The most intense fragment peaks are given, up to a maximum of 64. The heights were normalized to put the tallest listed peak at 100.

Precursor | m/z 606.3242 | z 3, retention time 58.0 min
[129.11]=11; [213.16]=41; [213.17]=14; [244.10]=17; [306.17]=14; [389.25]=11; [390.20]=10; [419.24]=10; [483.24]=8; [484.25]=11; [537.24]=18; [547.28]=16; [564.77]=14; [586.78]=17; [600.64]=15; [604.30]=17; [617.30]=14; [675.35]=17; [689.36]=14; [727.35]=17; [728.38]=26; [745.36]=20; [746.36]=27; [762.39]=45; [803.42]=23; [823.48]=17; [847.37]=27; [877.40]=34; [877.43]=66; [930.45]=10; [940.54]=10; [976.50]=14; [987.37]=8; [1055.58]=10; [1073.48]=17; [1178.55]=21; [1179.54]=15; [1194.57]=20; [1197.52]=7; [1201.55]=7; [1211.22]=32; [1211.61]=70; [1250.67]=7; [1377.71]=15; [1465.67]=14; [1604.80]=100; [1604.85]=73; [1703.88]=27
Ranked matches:
* IVLNKADSVDSQQLMR - near certain, 99%
Formula: C76H133N23O26S; Calculated mass: 1815.9513 Da; Precursor mass error: -0.3 ppm; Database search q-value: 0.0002; From protein: Receptor Mediated Endocytosis family member (D915_004572, A0A2H1CDS8); Residues: 210-225; Species: Fasciola hepatica; Residues whose order the peaks leave open: K5-A6, D7-S8, L14-R16
Matched peaks:
- 419.24: y3
- 675.35: y5
- 762.39: y6
- 877.43: y7
- 976.50: y8
- 1178.55: y10
- 689.36: y12²⁺
- 746.36: y13²⁺
- 1604.80: y14
- 1703.88: y15
- 213.16: b2
- 940.54: b9
- 1055.58: b10
- 745.36: y6-NH3
- 823.48: b8-H2O

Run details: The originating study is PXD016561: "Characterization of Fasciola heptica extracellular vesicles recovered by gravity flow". This one is from Fasciola hepatica. The sample: material: extracellular vesicles from excretory-secretory products; time: adult stage, 5 h culture; extract: gravity flow dialysis isolation. The protein sample was treated with trypsin for digestion.